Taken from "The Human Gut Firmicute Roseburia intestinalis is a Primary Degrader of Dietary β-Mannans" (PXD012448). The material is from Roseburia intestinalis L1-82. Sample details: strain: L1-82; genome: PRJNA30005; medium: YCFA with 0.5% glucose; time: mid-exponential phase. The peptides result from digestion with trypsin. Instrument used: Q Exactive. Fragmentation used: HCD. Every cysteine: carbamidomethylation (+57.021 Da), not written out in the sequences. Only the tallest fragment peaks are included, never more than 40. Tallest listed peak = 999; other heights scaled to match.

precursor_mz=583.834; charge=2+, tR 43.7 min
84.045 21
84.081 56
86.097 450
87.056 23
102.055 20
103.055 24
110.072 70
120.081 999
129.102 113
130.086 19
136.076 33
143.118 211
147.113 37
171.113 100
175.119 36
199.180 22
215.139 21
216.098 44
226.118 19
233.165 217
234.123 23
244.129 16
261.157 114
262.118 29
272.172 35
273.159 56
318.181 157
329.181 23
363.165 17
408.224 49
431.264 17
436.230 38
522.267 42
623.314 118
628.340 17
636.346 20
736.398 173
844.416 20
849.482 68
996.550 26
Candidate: GLFIITNFNK - 0.99
Mods: none
Formula: C56H87N13O14
Cleavages seen: 8 of 9
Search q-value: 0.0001
Protein match: Stage 0 sporulation protein A homolog (cheV, C7G6V9)
Species: Roseburia intestinalis
Order taken from the database: G1-L2
Assignments:
y1 +K: 147.113
y2 +N: 261.157
y3 +F: 408.224
y4 +N: 522.267
y5 +T: 623.314
y6 +I: 736.398
y7 +I: 849.482
y8 +F: 996.550
b2 +GL: 171.113
b3 +F: 318.181
b4 +I: 431.264
y1-H2O: 129.102
y1-NH3: 130.086
y2-NH3: 244.129
a2: 143.118
internal IT: 215.139
internal TN: 216.098
internal NF-CO: 234.123
internal NF: 262.118
internal ITN: 329.181
internal TNF: 363.165
immonium K-NH3: 84.081
immonium L/I: 86.097
immonium N: 87.056
immonium F: 120.081